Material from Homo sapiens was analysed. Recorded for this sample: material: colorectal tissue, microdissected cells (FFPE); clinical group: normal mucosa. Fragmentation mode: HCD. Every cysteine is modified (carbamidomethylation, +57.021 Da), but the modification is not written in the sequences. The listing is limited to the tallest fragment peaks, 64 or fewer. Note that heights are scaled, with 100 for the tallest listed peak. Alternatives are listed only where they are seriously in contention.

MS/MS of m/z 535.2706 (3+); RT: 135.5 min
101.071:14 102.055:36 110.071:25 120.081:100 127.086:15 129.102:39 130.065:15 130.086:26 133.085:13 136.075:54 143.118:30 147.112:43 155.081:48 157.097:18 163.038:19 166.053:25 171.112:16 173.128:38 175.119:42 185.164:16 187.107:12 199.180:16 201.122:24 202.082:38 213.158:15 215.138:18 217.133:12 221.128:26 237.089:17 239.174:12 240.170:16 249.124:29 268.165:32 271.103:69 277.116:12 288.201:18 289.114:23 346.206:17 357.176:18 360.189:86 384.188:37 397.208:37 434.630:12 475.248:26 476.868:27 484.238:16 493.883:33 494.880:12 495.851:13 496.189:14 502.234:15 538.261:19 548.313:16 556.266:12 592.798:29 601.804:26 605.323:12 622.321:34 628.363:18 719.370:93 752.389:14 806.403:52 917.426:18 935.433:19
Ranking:
* SNSIPGIESPFEQAK (near certain)
PTMs: none
Elemental formula: C70H110N18O25
Error: +0.6 ppm
Share of listed intensity explained: 63%
Bond coverage: 10 of 14
Source protein: X-ray repair cross-complementing protein 5 (XRCC5, P13010)
Position in protein: 21-35
Protein's organism: Homo sapiens
Measured neutral mass: 1602.790 Da
Order not shown by the fragments: S1-N2, P5-G6, I7-E8, Q13-A14
Fragment ions: F immonium 120.081, y6 719.370, y6²⁺ 360.189, b3-H2O 271.103, y7 806.403, int(PG) 155.081, y1 147.112, y1-H2O 129.102, b2 202.082, b4-H2O 384.188, int(PGIE) 397.208, E immonium 102.055, y5 622.321, int(IPG) 268.165, int(GI-CO) 143.118, y11-H2O²⁺ 592.798, int(FE-CO) 249.124, y4 475.248, y11²⁺ 601.804, y1-NH3 130.086, y2-NH3 201.122, b3 289.114, b6-H2O 538.261, y8-H2O 917.426, y3 346.206, int(PGIES) 484.238, int(GI) 171.112, int(PG-CO) 127.086, Q immonium 101.071, b6 556.266, int(FE) 277.116